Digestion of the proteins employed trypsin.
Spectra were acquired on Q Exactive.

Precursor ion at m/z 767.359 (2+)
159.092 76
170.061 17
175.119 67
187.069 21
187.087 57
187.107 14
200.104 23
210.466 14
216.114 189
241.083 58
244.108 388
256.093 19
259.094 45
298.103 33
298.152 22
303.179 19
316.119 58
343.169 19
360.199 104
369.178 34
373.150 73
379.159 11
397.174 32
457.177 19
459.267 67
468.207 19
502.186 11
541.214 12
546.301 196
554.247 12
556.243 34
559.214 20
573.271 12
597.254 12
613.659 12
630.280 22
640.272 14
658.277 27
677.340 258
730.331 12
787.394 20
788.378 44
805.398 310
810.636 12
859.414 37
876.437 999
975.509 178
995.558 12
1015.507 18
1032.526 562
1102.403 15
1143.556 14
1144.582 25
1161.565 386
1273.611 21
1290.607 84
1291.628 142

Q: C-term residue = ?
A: It is arginine (R).

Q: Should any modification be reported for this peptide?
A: Nope.

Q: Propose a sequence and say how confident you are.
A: GWEEGVAQMSVGQR
P(correct): 99%
Could also be: none

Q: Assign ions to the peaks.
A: immonium W 159.092, y1 175.119, SV internal 187.107, AQ internal 200.104, a2 216.114, EE-H2O internal 241.083, b2 244.108, EE internal 259.094, y2 303.179, y3-NH3 343.169, y3 360.199, b3 373.150, y4 459.267, y5 546.301, b5 559.214, b6-H2O 640.272, y6 677.340, y13-NH3++ 730.331, y7-H2O 787.394, y7-NH3 788.378, y7 805.398, y8-NH3 859.414, y8 876.437, y9 975.509, y10-NH3 1015.507, y10 1032.526, y11-H2O 1143.556, y11 1161.565, y12 1290.607

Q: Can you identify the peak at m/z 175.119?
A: m/z 175.119 = y1; the last residue (R), charge 1+.

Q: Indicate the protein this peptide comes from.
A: Peptidyl-prolyl cis-trans isomerase FKBP1A (FKBP1A, P62942), residues 59 to 72.

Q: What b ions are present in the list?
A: b2, b3 and b5.